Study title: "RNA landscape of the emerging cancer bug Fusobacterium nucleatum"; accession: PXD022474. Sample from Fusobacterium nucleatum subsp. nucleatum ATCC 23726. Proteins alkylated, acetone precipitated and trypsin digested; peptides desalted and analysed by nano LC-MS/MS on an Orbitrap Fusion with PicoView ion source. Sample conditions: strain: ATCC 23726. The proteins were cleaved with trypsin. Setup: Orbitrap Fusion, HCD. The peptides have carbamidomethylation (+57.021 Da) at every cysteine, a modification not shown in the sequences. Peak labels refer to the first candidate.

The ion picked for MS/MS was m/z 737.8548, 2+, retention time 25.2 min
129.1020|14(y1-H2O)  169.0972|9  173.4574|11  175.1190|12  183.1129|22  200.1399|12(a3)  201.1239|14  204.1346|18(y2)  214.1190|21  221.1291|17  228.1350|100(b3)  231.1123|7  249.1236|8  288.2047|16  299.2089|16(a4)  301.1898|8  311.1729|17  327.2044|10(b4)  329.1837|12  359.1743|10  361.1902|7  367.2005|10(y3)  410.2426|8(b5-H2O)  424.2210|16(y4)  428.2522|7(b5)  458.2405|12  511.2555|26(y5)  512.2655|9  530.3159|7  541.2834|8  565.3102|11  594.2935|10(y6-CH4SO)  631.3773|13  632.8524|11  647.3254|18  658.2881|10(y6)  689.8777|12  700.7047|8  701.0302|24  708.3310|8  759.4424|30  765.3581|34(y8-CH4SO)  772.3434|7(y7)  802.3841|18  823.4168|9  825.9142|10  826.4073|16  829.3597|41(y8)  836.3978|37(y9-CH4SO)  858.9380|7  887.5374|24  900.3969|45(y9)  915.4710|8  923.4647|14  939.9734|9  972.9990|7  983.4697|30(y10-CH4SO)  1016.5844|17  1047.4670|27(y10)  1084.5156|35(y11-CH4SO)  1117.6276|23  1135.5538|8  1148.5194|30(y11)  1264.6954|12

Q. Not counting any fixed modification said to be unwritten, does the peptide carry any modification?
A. Yes, modified as follows: oxidation on M10.

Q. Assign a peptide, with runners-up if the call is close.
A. AGVVTFAGNM[+15.9949]SGYGK
Match probability: 99%

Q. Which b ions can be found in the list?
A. b3, b4 and b5.

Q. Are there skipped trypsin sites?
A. No missed sites.

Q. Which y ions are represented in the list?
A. y2, y3, y4, y5, y6, y7, y8, y9, y10 and y11.